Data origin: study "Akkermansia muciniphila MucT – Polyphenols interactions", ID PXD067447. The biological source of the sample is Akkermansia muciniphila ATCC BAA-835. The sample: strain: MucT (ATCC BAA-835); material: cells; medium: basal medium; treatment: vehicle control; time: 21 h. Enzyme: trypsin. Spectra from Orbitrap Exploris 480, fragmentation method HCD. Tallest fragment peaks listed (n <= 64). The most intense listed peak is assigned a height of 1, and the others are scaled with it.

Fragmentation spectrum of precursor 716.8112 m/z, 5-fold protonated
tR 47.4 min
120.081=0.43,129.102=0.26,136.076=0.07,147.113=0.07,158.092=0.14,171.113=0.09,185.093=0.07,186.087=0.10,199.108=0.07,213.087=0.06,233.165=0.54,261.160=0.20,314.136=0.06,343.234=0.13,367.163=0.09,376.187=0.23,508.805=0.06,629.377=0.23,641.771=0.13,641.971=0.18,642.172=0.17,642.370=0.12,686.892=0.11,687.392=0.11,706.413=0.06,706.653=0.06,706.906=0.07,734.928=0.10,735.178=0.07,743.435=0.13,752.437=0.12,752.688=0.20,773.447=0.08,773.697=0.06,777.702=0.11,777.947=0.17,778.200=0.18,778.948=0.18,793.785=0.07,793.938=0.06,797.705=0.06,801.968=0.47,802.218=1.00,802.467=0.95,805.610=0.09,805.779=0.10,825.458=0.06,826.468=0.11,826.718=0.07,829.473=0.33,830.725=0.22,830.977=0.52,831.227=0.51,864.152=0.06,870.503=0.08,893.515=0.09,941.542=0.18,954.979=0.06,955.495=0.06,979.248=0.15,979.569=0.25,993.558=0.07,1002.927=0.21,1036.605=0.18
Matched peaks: {"y8^2+": 508.805, "y11^2+ +AGI": 629.377, "y12^2+ +D": 686.892, "y13^2+ +L": 743.435, "y14^2+ +A": 778.948, "y15^2+ +T": 829.473, "y16^2+ +K": 893.515, "y18^2+ +AE": 993.558, "y26^3+": 941.542, "y27^3+ +I": 979.248, "y28^3+ +A": 1002.927, "y29^3+ +T": 1036.605, "y30^5+ +P": 641.771, "b2 +LF": 261.160, "b3 +D": 376.187, "y1-NH3": 158.092, "y13-NH3^2+": 734.928, "b9-H2O": 955.495, "a2": 233.165, "internal-DPT": 314.136, "imm(F)": 120.081, "y30^5+ M+1": 641.971, "y30^5+ M+2": 642.172, "y30^5+ M+3": 642.370, "y12^2+ M+1": 687.392}
Best candidate: LFDPTAITNPRLAALAEKTALDAGIPFQLTVRR
Estimated probability: 90%
Mods: none; Molecular formula: C162H267N45O46; Calculated monoisotopic mass: 3578.9937 Da; Error: +7.2 ppm; Matched intensity: 39%; Backbone bonds with an ion: 14 of 32; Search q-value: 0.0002; Source protein: Glutamyl aminopeptidase (Amuc_1103, B2UR44); Organism: Akkermansia muciniphila; Measured neutral mass: 3579.020 Da